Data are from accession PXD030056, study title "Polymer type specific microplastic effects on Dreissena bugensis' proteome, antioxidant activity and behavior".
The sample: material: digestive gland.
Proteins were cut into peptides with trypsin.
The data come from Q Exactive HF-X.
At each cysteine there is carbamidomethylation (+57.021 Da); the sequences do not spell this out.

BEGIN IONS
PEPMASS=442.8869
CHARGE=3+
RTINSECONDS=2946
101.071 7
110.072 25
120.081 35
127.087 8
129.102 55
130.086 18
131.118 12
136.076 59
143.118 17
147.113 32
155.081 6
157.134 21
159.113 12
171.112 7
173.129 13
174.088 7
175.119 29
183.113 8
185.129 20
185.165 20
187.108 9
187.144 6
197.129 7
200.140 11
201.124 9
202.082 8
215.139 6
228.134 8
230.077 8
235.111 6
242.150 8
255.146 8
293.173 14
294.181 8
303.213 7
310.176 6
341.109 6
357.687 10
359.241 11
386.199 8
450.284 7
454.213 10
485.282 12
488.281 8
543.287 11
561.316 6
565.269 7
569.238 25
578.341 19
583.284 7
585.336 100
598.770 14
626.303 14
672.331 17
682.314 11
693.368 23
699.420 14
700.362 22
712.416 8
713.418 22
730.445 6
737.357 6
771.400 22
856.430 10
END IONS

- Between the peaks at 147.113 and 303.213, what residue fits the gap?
  Gap 156.100: arginine (R), residue mass 156.101.

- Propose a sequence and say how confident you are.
  LQDNYDQFRK [very high, 99%]

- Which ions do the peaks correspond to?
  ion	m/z
immonium Y	136.076
y1-18	129.102
immonium F	120.081
y1	147.113
y5	693.368
y4	578.341
y1-17	130.086
y9-17(2+)	598.770
y6	856.430
b2	242.150
immonium Q	101.071
y3	450.284
y2	303.213
y4-17	561.316